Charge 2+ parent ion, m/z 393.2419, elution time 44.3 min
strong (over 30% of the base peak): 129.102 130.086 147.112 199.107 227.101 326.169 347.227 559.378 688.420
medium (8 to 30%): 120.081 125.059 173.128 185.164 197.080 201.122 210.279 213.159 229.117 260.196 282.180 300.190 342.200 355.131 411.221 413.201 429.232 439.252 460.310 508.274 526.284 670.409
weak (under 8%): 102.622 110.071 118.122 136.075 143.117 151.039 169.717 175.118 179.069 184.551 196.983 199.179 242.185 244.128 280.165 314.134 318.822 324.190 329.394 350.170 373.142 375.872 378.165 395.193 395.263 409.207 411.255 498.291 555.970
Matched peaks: 129.10 [y1-H2O+], 130.09 [y1-NH3+], 147.11 [y1+], 173.13 [internal-IS-CO], 185.16 [internal-VI-CO], 199.11 [a2+], 201.12 [internal-IS], 213.16 [internal-VI], 227.10 [b2+], 229.12 [internal-EV], 242.19 [y2-H2O+], 260.20 [y2+], 282.18 [internal-VIS-H2O], 300.19 [internal-VIS], 324.19 [internal-EVI-H2O], 326.17 [b3+], 342.20 [internal-EVI], 347.23 [y3+], 411.26 [a4+], 429.23 [internal-EVIS], 439.25 [b4+], 460.31 [y4+], 498.29 [a5+], 508.27 [b5-H2O+], 526.28 [b5+], 559.38 [y5+], 670.41 [y6-H2O+], 688.42 [y6+]
Putative peptide: PEVISLK
Confidence in the match: 0.99
Mods: none | Formula: C36H64N8O11 | Theoretical neutral mass: 784.4695 Da | Precursor error: -0.3 ppm | Intensity explained: 80% | Cleavages seen: 6 of 6 | Protein: Protein CutA homolog (LOC116297729, A0A6P8I2X6) | Residues the ladder does not order: none

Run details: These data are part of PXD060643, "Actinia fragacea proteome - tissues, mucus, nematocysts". Source organism: Actinia fragacea. Cleavage enzyme: trypsin. Instrument used: Q Exactive HF.